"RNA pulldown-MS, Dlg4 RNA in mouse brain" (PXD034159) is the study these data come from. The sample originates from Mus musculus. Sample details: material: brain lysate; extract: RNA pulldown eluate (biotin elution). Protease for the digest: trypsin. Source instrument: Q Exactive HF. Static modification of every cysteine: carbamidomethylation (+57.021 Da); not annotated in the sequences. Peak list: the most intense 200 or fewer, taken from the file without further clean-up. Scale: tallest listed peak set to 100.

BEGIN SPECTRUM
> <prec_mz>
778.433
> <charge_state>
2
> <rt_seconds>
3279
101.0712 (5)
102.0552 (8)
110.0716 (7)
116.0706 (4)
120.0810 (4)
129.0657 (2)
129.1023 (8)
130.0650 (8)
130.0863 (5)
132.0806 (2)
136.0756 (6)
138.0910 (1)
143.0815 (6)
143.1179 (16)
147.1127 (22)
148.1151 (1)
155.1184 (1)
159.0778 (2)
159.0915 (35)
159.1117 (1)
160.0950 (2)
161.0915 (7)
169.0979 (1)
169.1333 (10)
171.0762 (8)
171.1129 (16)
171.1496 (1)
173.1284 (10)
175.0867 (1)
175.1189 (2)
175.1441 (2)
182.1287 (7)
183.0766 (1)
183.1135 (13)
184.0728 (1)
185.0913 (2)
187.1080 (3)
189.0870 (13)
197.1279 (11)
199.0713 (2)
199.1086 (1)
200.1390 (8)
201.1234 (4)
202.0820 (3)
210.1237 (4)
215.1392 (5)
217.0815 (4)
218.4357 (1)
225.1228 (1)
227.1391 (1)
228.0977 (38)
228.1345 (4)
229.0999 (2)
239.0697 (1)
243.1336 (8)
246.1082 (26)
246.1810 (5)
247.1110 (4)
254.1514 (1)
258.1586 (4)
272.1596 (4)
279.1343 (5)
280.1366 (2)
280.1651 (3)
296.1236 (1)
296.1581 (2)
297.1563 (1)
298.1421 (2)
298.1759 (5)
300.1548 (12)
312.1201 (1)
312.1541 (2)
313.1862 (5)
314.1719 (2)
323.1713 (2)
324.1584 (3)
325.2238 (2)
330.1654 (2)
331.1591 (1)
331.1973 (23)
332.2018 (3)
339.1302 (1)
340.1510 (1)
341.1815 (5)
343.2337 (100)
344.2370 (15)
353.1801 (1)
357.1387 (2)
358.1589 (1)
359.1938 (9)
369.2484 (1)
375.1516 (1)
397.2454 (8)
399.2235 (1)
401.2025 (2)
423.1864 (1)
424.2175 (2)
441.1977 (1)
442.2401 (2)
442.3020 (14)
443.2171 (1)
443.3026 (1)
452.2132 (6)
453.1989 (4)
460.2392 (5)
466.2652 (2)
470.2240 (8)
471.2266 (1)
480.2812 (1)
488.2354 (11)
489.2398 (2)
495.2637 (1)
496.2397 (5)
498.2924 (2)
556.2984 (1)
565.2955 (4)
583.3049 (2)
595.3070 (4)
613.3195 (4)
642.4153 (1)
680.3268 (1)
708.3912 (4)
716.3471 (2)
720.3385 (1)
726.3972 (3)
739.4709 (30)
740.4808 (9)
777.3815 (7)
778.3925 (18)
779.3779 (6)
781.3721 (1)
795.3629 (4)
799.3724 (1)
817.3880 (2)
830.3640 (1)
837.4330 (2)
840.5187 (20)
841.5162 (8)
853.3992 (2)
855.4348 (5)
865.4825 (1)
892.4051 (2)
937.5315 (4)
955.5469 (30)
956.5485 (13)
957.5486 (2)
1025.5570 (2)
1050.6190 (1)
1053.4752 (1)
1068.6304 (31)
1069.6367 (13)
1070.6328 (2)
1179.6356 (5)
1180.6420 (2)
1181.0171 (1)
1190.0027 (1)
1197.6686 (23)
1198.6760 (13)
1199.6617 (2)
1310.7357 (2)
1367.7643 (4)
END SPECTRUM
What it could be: {"STGLELDTPSLVPVK": "99%"}
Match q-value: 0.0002; Protein match: Serine/threonine-protein phosphatase 1 regulatory subunit 10 (Ppp1r10, Q80W00); Neutral mass: 1554.851 Da
Assigned peaks: 147.1127 y1 | 246.1810 y2 | 343.2337 y3 | 442.3020 y4 | 642.4153 y6 | 739.4709 y7 | 840.5187 y8 | 955.5469 y9 | 1068.6304 y10 | 1197.6686 y11 | 189.0870 b2 | 246.1082 b3 | 359.1938 b4 | 488.2354 b5 | 716.3471 b7 | 817.3880 b8 | 129.1023 y1-18 | 130.0863 y1-17 | 325.2238 y3-18 | 937.5315 y9-18 | 1050.6190 y10-18 | 726.3972 y14-17(2+) | 171.0762 b2-18 | 228.0977 b3-18 | 341.1815 b4-18 | 470.2240 b5-18 | 583.3049 b6-18 | 161.0915 a2 | 331.1973 a4 | 460.2392 a5 | 143.1179 GL-28 internal | 159.0778 TG internal | 169.1333 VP-28 internal | 171.1129 GL internal | 173.1284 SL-28 internal | 183.1135 SL-18 internal | 185.0913 PS internal | 197.1279 VP internal | 199.0713 DT-18 internal | 199.1086 TP internal | 201.1234 SL internal | 215.1392 LE-28 internal | 217.0815 DT internal | 225.1228 LE-18 internal | 243.1336 LE internal | 254.1514 TGL-18 internal | 272.1596 TGL internal | 280.1651 PSL-18 internal | 298.1759 PSL internal | 300.1548 GLE internal | 312.1541 LDT-18 internal | 330.1654 LDT internal | 340.1510 ELD-18 internal | 358.1589 ELD internal | 397.2454 PSLV internal | 399.2235 TPSL internal | 401.2025 TGLE internal | 102.0552 imm E | 148.1151 y1 iso1 | 229.0999 b3-18 iso1 | 247.1110 b3 iso1 | 332.2018 a4 iso1 | 344.2370 y3 iso1 | 443.3026 y4 iso1 | 471.2266 b5-18 iso1 | 489.2398 b5 iso1 | 740.4808 y7 iso1 | 841.5162 y8 iso1 | 956.5485 y9 iso1 | 957.5486 y9 iso2 | 1069.6367 y10 iso1 | 1070.6328 y10 iso2 | 1198.6760 y11 iso1